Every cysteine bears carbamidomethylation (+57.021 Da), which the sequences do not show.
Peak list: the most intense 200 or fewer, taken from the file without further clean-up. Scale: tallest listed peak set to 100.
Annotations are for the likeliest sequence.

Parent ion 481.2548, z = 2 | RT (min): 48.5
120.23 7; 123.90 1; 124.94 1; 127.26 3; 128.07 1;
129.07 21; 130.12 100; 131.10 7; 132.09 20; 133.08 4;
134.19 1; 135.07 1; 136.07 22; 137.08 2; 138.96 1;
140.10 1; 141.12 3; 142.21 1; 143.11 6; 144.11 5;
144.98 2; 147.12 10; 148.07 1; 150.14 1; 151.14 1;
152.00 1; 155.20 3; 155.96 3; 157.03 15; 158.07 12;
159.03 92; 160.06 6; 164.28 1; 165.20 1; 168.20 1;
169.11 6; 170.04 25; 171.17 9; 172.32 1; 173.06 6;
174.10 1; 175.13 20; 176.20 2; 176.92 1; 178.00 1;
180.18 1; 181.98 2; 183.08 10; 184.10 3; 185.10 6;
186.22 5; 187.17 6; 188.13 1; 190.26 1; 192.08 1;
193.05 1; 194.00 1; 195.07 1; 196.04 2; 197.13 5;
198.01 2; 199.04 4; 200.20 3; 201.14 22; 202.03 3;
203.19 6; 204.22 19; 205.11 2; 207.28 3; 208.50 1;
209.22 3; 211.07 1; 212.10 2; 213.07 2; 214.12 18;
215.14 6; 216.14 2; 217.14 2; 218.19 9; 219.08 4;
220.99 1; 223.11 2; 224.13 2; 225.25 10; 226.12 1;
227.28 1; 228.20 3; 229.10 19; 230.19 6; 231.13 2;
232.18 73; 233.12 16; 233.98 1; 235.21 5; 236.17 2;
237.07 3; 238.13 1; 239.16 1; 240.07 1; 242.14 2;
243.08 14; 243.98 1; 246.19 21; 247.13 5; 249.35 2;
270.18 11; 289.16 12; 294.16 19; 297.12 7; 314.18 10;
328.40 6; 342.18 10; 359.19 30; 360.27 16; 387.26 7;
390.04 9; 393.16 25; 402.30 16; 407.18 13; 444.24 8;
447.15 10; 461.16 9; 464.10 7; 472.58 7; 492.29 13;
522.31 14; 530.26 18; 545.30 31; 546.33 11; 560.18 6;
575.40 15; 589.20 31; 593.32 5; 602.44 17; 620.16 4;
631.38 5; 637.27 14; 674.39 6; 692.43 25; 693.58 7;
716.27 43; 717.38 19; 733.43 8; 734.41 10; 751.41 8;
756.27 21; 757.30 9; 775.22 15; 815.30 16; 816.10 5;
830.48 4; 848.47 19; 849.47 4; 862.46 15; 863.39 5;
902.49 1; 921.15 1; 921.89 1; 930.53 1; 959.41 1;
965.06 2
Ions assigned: y_1 at 147.12 | y_2 at 218.19 | y_3 at 289.16 | y_4 at 402.30 | y_6 at 602.44 | y_7 at 733.43 | y_8 at 848.47 | b_2 at 229.10 | b_5 at 560.18 | b_8 at 815.30 | y_1-H2O at 129.07 | y_1-NH3 at 130.12 | y_8-H2O at 830.48 | b_3-H2O at 342.18 | a_2 or y_2-NH3 at 201.14 | b_8 isotope at 816.10 | y_8 isotope at 849.47
Interpretation: IDMAELAAK
Confidence: near certain, 99%
Next best: none in contention
Molecular formula: C41H72N10O14S; Explained intensity: 21%; Bond coverage: 7 of 8; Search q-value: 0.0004; Protein's organism: Mycolicibacterium smegmatis

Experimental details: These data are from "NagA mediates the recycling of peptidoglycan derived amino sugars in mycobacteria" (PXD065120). The specimen is from Mycolicibacterium smegmatis. Experimental condition: material: whole cells; medium: Middlebrook 7H9; time: mid-exponential phase (OD600 0.8); genotype: nagA deletion mutant. Proteins were proteolysed with trypsin. MS/MS acquired on Orbitrap Fusion. The fragment scans are low resolution (about ±0.5 m/z).